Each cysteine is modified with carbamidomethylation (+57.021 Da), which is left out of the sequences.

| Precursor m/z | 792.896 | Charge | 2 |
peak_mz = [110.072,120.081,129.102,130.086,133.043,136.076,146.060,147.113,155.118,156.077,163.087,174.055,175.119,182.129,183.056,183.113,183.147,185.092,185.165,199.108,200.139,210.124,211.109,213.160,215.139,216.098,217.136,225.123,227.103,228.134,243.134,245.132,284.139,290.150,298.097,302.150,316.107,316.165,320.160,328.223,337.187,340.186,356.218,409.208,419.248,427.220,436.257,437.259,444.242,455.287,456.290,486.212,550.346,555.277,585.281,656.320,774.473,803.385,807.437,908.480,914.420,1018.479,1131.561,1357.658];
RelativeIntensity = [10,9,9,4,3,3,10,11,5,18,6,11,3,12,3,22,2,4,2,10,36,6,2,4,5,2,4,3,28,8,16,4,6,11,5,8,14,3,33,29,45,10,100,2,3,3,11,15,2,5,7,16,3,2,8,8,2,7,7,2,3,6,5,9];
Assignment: QVPELSQFAVGLCH - 0.99
Modified residues: only the fixed ones; Theoretical neutral mass: 1583.7766 Da; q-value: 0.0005; Neutral mass: 1583.777 Da; Stretches of unproven order: Q1-V2, P3-E4, S6-Q7, G11-L12
Assigned peaks: 156.077 [y1]; 316.107 [y2]; 486.212 [y4]; 585.281 [y5]; 656.320 [y6]; 803.385 [y7]; 1018.479 [y9]; 1131.561 [y10]; 1357.658 [y12]; 228.134 [b2]; 298.097 [y2-18]; 914.420 [y8-17]; 210.124 [b2-18]; 211.109 [b2-17]; 200.139 [a2]; 340.186 [int. PEL]; 427.220 [int. PELS]; 555.277 [int. PELSQ]; 110.072 [Imm-H]; 120.081 [Imm-F]; 133.043 [Imm-C(cam)]

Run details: Species in the dataset: Spodoptera frugiperda and Trichoplusia ni. Sample conditions: strain: Sf21; material: cells; extract: tryptic peptides, high pH reversed-phase prefractionated; method: MaxQuant Andromeda peak list, HCD FTMS. Protease: trypsin. Multiply charged fragments may be listed at their singly charged m/z, since the data were charge-deconvoluted.